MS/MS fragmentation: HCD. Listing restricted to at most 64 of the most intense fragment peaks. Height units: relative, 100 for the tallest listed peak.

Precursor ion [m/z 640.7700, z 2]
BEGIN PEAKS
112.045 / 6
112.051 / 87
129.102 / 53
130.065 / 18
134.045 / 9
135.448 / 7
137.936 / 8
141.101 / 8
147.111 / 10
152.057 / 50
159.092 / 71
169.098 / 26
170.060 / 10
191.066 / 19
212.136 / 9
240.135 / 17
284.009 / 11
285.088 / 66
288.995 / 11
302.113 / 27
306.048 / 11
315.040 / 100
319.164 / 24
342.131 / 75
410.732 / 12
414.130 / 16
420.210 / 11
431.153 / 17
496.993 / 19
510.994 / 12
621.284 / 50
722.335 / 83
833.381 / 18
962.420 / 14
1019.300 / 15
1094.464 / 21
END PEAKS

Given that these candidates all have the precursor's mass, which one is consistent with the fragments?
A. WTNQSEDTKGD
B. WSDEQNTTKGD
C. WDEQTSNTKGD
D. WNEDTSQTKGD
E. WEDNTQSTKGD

Answer: C
Per candidate, the matched b and y ions number 5 for A, 5 for B, 9 for C, 5 for D and 6 for E.

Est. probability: 99%
Matched peaks:
y1	134.045
imm W	159.092
y2	191.066
b2	302.113
y3	319.164
y4	420.210
b3	431.153
y6	621.284
y7	722.335
y9-NH3	962.420
y10	1094.464